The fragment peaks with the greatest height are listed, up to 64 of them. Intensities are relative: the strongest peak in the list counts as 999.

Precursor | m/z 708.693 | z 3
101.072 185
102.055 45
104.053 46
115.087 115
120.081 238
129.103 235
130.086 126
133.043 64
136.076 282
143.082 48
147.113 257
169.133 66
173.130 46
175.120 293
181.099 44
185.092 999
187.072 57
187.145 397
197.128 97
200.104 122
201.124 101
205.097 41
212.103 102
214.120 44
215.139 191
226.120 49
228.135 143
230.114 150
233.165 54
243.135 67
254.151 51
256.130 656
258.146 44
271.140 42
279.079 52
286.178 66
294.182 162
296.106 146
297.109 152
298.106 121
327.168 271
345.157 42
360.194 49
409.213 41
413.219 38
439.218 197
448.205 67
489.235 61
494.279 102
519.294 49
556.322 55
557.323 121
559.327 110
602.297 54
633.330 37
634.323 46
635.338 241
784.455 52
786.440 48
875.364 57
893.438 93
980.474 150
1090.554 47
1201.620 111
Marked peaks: 101.072: imm(Q), 102.055: imm(E), 115.087: int. AA-CO, 120.081: imm(F), 129.103: y1-H2O+, 130.086: y1-NH3+, 136.076: imm(Y), 143.082: int. AA, 147.113: y1+, 169.133: int. PV-CO, 173.130: int. SL-CO, 185.092: b2+, 187.145: int. LT-CO, 197.128: int. PV, 200.104: int. AQ, 201.124: int. SL, 212.103: int. NP, 214.120: int. AAA, 215.139: int. LT, 228.135: a3+, 230.114: int. TQ, 256.130: b3+, 258.146: y2-H2O+, 271.140: int. AAQ, 327.168: b4+, 360.194: int. PVY, 439.218: y3+, 489.235: int. PVYE, 602.297: b6+, 635.338: y5+, 893.438: y8+, 980.474: y9+
Peptide: (ac)-AAAAQFSLTQLSSGNPVYEK, 90%
Modified residues: acetylation on the N-terminus; Molecular formula: C94H146N24O32; Calculated monoisotopic mass: 2123.0535 Da; Bond coverage: 9 of 19; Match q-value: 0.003; Source protein: Epidermal growth factor receptor pathway substrate 15 (EPS15, A0ABI7Z131); Position in protein: 2-21; Taxon: Felis catus; Precursor neutral mass: 2123.057 Da; Stretches of unproven order: A1-A2, Q5-F6, S7-L11, S13-N15, P16-V17, Y18-E19

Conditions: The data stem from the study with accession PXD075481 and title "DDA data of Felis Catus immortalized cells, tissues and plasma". The sample was prepared from Felis catus. Conditions of this sample: material: brain tissue; health: healthy. Protein cleavage by trypsin. The spectra come from Q Exactive HF, and fragmentation was by HCD.